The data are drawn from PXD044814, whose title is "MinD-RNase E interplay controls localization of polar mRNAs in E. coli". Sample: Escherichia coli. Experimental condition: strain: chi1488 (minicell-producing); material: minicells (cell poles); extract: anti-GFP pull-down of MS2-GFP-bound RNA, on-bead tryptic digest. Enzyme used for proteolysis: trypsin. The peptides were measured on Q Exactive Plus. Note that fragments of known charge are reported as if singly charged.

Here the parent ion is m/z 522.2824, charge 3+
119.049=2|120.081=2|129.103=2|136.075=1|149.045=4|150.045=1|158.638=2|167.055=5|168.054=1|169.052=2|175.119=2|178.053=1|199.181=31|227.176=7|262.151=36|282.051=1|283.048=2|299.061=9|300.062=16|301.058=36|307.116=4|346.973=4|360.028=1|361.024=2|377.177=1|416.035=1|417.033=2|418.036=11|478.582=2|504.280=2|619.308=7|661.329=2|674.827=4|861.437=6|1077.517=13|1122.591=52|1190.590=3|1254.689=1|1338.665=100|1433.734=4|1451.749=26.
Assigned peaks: y11 (1338.665) | y9 (1122.591) | y2 (262.151) | a2 (199.181) | y12 (1451.749) | y10^2 (619.308) | b2 (227.176) | y12-H2O (1433.734) | immonium F (120.081) | y1 (175.119) | y11-NH3^2 (661.329) | y3 (377.177)
Likeliest peptide: LLTDFRSELLDSR
Match probability: 99%
Molecular formula: C68H113N19O23
Backbone bonds with an ion: 7 of 12
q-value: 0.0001
Organism: Escherichia coli
Neutral mass: 1563.825 Da
Order not shown by the fragments: F5-L10